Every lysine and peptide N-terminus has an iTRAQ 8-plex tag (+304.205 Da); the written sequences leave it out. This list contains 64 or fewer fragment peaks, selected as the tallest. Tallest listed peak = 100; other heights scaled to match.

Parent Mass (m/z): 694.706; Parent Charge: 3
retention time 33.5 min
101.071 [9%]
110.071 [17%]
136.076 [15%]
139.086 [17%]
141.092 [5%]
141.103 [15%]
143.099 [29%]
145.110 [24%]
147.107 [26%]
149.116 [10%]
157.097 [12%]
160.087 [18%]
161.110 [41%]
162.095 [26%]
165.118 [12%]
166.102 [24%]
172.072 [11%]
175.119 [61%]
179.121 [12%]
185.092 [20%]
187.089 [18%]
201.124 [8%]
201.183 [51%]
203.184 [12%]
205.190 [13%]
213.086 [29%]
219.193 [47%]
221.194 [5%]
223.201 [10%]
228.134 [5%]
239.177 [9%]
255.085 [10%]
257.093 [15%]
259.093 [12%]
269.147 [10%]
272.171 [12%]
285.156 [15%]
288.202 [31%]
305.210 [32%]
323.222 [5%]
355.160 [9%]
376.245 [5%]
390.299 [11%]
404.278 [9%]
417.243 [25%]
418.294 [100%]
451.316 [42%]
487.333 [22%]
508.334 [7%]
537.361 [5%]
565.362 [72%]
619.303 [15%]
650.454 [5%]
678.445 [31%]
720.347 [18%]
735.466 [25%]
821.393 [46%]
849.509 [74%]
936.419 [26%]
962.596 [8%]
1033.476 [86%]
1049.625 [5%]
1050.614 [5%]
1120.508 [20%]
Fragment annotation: [(175.119, "y1"), (288.202, "y2"), (417.243, "y3"), (619.303, "y5"), (720.347, "y6"), (821.393, "y7"), (936.419, "y8"), (1033.476, "y9"), (1120.508, "y10"), (418.294, "b1"), (565.362, "b2"), (678.445, "b3"), (735.466, "b4"), (849.509, "b5"), (962.596, "b6"), (1049.625, "b7"), (390.299, "a1"), (537.361, "a2"), (650.454, "a3"), (157.097, "SP-28 internal"), (172.072, "GN internal"), (185.092, "SP internal"), (201.124, "LS internal"), (213.086, "PD internal"), (228.134, "NL internal"), (285.156, "IGN internal"), (305.210, "intact tag")]
Putative peptide: IFIGNLSPDTTSDELR
Probability correct: 99%
Next best: none
Chemical formula: C84[13C]7H148N23[15N]O31
Cleavages seen: 14 of 15
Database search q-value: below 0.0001
Source protein: RNA binding motif protein 4.1 (A0A3Q1F1R4)
Protein positions: 4-19
Species: Acanthochromis polyacanthus

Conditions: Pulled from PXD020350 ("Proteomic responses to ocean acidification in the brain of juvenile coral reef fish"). Sample species: Acanthochromis polyacanthus. Sample conditions: material: whole brain; time: juvenile, 5 weeks old; extract: protein, tryptic peptides, SCX fractionated; mixed channels: control and elevated CO2 (short-term, long-term, inter-generational) for sensitive and tolerant parental phenotypes. Enzyme: trypsin. MS instrument: Q Exactive HF.